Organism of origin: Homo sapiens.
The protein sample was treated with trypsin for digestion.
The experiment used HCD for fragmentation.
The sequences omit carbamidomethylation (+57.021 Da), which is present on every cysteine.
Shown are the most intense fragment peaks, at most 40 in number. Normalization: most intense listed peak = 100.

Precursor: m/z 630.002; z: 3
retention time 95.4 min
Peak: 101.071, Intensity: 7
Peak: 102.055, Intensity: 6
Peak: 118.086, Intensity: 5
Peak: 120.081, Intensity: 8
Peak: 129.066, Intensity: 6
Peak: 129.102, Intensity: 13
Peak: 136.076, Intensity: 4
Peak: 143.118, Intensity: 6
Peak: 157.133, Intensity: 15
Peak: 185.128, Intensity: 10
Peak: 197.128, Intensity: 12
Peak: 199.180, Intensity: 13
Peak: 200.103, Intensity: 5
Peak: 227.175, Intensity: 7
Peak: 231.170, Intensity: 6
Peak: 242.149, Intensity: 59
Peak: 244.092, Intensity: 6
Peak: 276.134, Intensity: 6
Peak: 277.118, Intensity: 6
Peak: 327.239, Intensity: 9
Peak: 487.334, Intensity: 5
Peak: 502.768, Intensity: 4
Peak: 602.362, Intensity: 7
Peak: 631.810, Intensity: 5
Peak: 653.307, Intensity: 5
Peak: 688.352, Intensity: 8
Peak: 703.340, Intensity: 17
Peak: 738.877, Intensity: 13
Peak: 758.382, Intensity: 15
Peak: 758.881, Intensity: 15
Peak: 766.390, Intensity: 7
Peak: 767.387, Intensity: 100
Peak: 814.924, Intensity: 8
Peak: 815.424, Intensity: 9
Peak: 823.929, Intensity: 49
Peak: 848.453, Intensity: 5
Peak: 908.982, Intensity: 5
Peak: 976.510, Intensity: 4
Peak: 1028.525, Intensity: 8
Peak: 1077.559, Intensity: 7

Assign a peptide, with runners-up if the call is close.
AGLLGTLEEMRDDRLAK [0.99]

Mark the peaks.
101.071 a2, 102.055 imm(E), 129.066 b2, 129.102 y1-H2O, 157.133 internal LA-CO, 185.128 internal LA, 199.180 internal LL-CO, 227.175 internal LL, 242.149 b3, 487.334 y4, 502.768 y8^2, 602.362 y5, 631.810 y10^2, 688.352 y11^2, 738.877 y12^2, 758.382 y13-H2O^2, 758.881 y13-H2O^2 iso1, 767.387 y13^2, 814.924 y14-H2O^2, 815.424 y14-H2O^2 iso1, 823.929 y14^2, 908.982 y16^2

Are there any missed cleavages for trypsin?
The number of missed sites is 2: after R11 and R14.

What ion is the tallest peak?
What appears at m/z 767.387 is y13^2, namely the last 13 residues (GTLEEMRDDRLAK), charge 2+.

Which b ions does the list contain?
b2 and b3.

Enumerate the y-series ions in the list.
y4, y5, y8, y10, y11, y12, y13, y14 and y16.